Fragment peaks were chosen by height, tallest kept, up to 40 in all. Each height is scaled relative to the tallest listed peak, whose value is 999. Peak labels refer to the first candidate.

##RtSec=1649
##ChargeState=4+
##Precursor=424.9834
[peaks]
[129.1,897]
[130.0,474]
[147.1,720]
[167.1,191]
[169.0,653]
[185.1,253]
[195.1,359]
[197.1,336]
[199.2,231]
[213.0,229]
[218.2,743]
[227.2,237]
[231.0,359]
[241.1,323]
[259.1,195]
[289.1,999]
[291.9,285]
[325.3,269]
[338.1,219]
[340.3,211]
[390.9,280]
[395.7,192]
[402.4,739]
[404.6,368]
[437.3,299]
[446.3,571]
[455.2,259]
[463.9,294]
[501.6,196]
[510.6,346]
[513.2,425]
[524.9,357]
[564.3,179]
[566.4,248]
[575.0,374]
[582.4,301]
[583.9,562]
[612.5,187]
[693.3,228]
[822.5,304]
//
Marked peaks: {"129.1": "y1-H2O+", "147.1": "y1+", "218.2": "y2+", "231.0": "a2+", "241.1": "b2-H2O+", "259.1": "b2+", "289.1": "y3+", "338.1": "b3-H2O+", "402.4": "y4+", "437.3": "b4-H2O+", "455.2": "b4+", "566.4": "b5-NH3+", "693.3": "b6-H2O+"}
ID: EEPVKKEPETQLAAK
Reliability: 99%
Elemental formula: C74H125N19O26; Theoretical neutral mass: 1695.9043 Da; Error: +0.1 ppm; Bond coverage: 6 of 14; Observed mass: 1695.904 Da; Order taken from the database: P3-V4, K5-Q11

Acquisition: Sample source (organism): Arabidopsis thaliana. Experimental condition: treatment: CLE45 peptide; material: roots; dose: 20 nM; time: 3 h treatment; extract: anti-GFP immunoprecipitate, gel lane 15-250 kDa. enzyme=trypsin. Instrument used: Orbitrap Fusion. MS2 resolution: low (0.5 m/z tolerance).